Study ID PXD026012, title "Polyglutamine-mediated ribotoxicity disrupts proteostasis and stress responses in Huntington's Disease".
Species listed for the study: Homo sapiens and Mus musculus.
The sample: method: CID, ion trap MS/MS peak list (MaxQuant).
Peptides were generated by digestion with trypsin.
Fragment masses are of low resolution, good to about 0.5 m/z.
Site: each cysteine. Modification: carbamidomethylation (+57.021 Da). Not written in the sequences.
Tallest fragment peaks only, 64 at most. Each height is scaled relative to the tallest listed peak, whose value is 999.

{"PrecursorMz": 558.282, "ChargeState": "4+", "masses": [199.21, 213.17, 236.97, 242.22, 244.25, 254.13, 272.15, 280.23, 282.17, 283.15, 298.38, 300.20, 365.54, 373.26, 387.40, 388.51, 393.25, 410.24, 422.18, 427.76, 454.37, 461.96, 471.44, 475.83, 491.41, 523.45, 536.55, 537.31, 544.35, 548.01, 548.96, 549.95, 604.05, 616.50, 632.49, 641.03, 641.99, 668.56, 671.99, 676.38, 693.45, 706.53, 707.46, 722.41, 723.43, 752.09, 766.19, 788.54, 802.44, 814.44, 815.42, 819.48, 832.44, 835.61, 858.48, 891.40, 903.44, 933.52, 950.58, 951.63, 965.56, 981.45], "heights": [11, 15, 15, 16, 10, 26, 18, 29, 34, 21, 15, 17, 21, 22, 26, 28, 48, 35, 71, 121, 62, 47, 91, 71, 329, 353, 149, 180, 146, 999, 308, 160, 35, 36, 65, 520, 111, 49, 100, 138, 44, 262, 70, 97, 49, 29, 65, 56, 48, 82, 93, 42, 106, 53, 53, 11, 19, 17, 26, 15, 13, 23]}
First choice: (+43.01)-KKQDLYMWLSNSPHGPSAK (0.60) or K(+43.01)KQDLYMWLSNSPHGPSAK (0.15) or KK(+43.01)QDLYMWLSNSPHGPSAK (0.10)
These differ only in where the modification sits.
Assignments (best match):
ion	m/z
b2-H2O	282.17
y12+++	427.76
y13+++	471.44
b7++	475.83
y10++	491.41
y11++	548.01
y12++	641.03
b17+++	671.99
y7-NH3	676.38
y7	693.45
y13++	706.53
b6-NH3	802.44
b6	819.48
b7	950.58
b7 M+1	951.63
y10	981.45